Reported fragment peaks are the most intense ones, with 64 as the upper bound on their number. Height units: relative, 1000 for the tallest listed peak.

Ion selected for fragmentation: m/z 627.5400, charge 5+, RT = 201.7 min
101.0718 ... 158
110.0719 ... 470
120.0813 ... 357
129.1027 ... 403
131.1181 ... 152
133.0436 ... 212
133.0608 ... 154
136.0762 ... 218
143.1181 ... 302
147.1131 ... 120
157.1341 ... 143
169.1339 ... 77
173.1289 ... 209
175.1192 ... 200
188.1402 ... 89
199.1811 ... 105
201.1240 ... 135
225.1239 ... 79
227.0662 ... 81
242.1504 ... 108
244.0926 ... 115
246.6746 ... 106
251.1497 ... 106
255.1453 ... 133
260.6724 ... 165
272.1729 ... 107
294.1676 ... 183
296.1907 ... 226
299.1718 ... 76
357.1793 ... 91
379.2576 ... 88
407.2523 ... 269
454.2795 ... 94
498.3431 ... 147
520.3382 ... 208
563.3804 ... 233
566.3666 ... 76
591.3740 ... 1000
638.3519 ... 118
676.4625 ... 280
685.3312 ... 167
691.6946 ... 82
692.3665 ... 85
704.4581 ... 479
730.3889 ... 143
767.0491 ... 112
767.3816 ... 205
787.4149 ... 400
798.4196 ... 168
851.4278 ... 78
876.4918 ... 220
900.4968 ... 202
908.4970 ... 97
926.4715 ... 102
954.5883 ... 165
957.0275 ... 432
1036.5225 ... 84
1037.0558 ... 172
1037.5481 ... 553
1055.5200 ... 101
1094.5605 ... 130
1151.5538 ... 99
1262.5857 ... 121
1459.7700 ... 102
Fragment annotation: 175.1192 y1; 272.1729 y2; 498.3431 y4; 787.4149 y6; 900.4968 y7; 1037.5481 y8; 1459.7700 y12; 730.3889 y12++; 908.4970 y15++; 957.0275 y16++; 638.3519 y16+++; 1037.0558 y17++; 691.6946 y17+++; 1094.5605 y18++; 294.1676 b2; 407.2523 b3; 520.3382 b4; 260.6724 b4++; 591.3740 b5; 296.1907 b5++; 704.4581 b6; 255.1453 y2-NH3; 379.2576 a3; 563.3804 a5; 676.4625 a6; 173.1289 int(SL-CO); 201.1240 int(SL); 251.1497 int(HI); 454.2795 int(PSLR); 110.0719 imm. H; 133.0436 imm. C(cam)
Matches:
- RHILAILQ[Deamidated]DC[Carbamidomethyl]PSLRPPIDHLC[Carbamidomethyl]ELLPR | moderate
- RHILAILQDC[Carbamidomethyl]PSLRPPIDHLC[Carbamidomethyl]ELLPR as its M+1 isotope | very low
Source protein: NADPH--cytochrome P450 reductase (POR, P16435)
Position in protein: 425-450
Species: Homo sapiens
Measured neutral mass: 3132.664 Da

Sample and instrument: Organism(s): Homo sapiens. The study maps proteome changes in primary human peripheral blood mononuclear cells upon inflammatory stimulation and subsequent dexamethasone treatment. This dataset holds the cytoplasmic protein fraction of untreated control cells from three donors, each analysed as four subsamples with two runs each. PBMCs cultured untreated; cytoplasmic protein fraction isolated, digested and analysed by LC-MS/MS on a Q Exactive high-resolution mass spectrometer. Sample conditions: material: peripheral blood mononuclear cells; treatment: untreated control; extract: cytoplasmic proteins; method: LC-MS/MS, Q Exactive. Protein cleavage by trypsin. Fragmentation technique: HCD.